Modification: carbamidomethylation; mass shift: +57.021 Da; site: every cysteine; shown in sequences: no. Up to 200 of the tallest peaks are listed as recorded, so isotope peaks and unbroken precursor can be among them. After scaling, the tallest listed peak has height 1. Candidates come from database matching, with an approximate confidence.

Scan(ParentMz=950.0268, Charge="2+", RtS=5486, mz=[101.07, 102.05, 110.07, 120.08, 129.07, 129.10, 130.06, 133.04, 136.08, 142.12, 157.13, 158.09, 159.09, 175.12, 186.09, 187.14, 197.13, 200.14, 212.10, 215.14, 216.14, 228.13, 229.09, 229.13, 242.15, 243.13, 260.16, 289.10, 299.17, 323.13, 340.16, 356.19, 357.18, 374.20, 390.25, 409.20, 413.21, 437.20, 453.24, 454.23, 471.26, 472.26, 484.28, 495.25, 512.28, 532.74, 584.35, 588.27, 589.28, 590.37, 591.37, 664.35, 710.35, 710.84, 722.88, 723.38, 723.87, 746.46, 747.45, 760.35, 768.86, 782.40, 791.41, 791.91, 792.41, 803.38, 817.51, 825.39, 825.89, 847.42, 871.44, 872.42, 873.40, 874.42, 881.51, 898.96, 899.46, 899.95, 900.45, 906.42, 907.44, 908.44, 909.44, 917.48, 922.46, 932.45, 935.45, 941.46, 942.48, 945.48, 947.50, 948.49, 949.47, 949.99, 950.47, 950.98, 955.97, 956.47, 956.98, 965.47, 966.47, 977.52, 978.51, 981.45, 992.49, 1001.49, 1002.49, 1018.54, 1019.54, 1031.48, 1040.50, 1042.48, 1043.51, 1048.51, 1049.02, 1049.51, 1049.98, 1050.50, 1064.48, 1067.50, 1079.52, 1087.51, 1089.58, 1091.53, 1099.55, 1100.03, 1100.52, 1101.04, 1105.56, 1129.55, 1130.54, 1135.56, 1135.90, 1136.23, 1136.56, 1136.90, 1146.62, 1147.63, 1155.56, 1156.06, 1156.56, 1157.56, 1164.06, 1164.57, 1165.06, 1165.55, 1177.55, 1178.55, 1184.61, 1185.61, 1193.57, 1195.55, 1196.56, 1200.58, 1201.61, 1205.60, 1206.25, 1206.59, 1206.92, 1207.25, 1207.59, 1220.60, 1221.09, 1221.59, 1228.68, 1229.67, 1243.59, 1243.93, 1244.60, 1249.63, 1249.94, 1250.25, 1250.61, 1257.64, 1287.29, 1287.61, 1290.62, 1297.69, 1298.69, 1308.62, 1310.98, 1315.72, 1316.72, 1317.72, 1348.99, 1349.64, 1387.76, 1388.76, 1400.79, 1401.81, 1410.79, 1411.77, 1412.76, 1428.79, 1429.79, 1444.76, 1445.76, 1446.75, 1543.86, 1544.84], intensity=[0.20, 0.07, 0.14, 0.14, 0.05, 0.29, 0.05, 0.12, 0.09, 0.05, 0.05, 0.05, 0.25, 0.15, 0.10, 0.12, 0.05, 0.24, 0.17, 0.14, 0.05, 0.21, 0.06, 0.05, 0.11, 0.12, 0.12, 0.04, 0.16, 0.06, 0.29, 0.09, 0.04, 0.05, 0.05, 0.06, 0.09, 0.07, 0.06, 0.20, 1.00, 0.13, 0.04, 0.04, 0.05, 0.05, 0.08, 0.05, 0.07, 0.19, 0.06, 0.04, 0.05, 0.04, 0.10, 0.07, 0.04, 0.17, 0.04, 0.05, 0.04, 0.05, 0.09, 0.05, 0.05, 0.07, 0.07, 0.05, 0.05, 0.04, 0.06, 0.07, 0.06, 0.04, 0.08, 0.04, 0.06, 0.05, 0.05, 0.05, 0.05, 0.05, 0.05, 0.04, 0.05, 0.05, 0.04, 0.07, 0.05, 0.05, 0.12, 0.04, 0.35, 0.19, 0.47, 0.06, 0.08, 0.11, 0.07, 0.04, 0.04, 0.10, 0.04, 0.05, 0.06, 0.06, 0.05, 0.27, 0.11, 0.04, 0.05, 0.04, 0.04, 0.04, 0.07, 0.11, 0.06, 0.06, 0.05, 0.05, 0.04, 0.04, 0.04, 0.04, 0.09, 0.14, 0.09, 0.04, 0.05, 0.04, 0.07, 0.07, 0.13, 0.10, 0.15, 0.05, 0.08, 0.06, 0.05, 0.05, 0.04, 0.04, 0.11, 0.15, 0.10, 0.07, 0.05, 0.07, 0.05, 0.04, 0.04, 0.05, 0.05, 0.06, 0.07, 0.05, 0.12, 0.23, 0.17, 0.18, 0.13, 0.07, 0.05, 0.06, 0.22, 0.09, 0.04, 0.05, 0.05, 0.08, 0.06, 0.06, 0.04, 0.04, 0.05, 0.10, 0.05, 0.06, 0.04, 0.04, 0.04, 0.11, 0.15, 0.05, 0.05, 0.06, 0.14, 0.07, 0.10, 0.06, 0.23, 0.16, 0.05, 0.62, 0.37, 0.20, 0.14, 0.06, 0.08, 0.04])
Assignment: NIQGVAGLGHAPISLPNQL (prob. 99%)
Mods: none; Chemical formula: C84H139N25O25; Precursor error: +0.9 ppm; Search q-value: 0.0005; Measured neutral mass: 1898.039 Da
Fragment assignments:
| m/z | ion |
|---|---|
| 101.07 | immonium Q |
| 110.07 | immonium H |
| 200.14 | a2 |
| 228.13 | b2 |
| 242.15 | y2-H2O |
| 243.13 | y2-NH3 |
| 260.16 | y2 |
| 299.17 | IQG internal |
| 340.16 | PNQ internal |
| 356.19 | b3 |
| 357.18 | y3-NH3 |
| 374.20 | y3 |
| 413.21 | b4 |
| 453.24 | y4-H2O |
| 454.23 | y4-NH3 |
| 471.26 | y4 |
| 472.26 | y4 13C |
| 495.25 | b5-NH3 |
| 512.28 | b5 |
| 584.35 | y5 |
| 881.51 | y8 |
| 947.50 | b10 |
| 1018.54 | b11 |
| 1019.54 | b11 13C |
| 1146.62 | y11 |
| 1147.63 | y11 13C |
| 1228.68 | b13 |
| 1229.67 | b13 13C |
| 1297.69 | b14-H2O |
| 1298.69 | b14-H2O 13C |
| 1315.72 | b14 |
| 1316.72 | y13 |
| 1317.72 | y13 13C |
| 1387.76 | y14 |
| 1388.76 | y14 13C |
| 1400.79 | a15 |
| 1410.79 | b15-H2O |
| 1411.77 | b15-NH3 |
| 1428.79 | b15 |
| 1429.79 | b15 13C |
| 1543.86 | y16 |

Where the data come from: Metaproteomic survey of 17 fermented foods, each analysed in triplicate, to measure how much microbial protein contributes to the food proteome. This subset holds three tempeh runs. Digest: trypsin. Tandem mass spectra were obtained on Orbitrap Exploris 480 by means of HCD fragmentation.